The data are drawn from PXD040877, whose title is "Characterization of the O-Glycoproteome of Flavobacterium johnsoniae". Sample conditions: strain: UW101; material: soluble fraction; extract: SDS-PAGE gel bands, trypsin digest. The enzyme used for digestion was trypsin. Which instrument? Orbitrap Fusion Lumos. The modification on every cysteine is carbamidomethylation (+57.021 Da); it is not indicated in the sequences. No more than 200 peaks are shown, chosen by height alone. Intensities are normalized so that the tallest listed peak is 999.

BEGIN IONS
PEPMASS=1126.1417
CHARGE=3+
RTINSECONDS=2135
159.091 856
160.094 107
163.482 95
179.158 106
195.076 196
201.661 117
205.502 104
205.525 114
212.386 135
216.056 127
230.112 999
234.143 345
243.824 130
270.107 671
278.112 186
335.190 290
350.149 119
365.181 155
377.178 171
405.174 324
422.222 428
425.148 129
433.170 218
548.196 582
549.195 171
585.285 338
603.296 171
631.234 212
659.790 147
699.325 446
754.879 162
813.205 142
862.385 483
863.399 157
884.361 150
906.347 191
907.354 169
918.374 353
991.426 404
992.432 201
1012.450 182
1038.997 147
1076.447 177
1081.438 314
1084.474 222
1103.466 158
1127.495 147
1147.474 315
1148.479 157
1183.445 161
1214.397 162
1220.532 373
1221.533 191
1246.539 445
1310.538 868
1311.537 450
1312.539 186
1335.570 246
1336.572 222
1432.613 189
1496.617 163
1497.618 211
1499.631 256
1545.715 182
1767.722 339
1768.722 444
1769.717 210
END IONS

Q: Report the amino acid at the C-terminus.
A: Lysine [K].

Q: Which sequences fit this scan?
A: TQFAM[+15.9949]AGDHTAYWIPGDYDTQEYNYSTSK (0.99)

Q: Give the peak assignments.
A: 159.091 = immonium W, 160.094 = immonium W iso1, 230.112 = b2, 234.143 = y2, 270.107 = int PGD, 278.112 = int YN, 335.190 = y3, 350.149 = int YW, 377.178 = b3, 422.222 = y4, 433.170 = int PGDY, 548.196 = int PGDYD, 549.195 = int PGDYD iso1, 585.285 = y5, 699.325 = y6, 862.385 = y7, 884.361 = y15²⁺, 991.426 = y8, 992.432 = y8 iso1, 1076.447 = b10, 1147.474 = b11, 1148.479 = b11 iso1, 1220.532 = y10, 1221.533 = y10 iso1, 1246.539 = b12-CH4SO, 1310.538 = b12, 1311.537 = b12 iso1, 1312.539 = b12 iso2, 1335.570 = y11, 1336.572 = y11 iso1, 1432.613 = b13-CH4SO, 1496.617 = b13, 1497.618 = b13 iso1, 1767.722 = y15, 1768.722 = y15 iso1, 1769.717 = y15 iso2

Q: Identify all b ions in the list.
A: b2, b3, b10, b11, b12 and b13.

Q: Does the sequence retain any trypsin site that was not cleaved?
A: No missed sites.

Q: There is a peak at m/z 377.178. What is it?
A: m/z 377.178 is identified as b3, representing the first 3 residues (TQF), charge 1+.

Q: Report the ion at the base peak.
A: m/z 230.112 is due to b2, that is, the first 2 residues (TQ), charge 1+.